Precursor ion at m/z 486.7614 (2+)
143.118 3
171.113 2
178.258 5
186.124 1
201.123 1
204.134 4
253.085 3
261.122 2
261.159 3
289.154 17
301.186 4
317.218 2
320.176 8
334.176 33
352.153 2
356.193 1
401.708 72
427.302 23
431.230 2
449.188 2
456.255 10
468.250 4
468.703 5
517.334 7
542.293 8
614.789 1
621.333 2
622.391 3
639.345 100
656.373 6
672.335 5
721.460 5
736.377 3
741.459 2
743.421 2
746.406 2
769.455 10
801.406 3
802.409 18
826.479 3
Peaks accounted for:
204.134  y_2 +GK
301.186  y_3 +P
542.293  y_6 +PGS
639.345  y_7 +P
320.176  y_7 2+
802.409  y_8 +Y
401.708  y_8 2+
171.113  b_2 +GI
334.176  b_3 +Y
431.230  b_4 +P
672.335  b_7 +PGS
186.124  y_2-H2O
621.333  y_7-H2O
143.118  a_2
261.122  internal YP
ID: GIYPPGSPGK (confidence 0.99)
Mods: none | Formula: C45H69N11O13 | Calculated mass: 971.5076 Da | Neutral mass: 971.508 Da

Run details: Source species: Homo sapiens. Sample details: material: brain tumor tissue; clinical group: medulloblastoma; extract: HLA class I immunoprecipitation (W6/32). Enzyme: none (no digestion step). Mass spectrometer: Orbitrap Fusion Lumos. Fragmentation method: CID.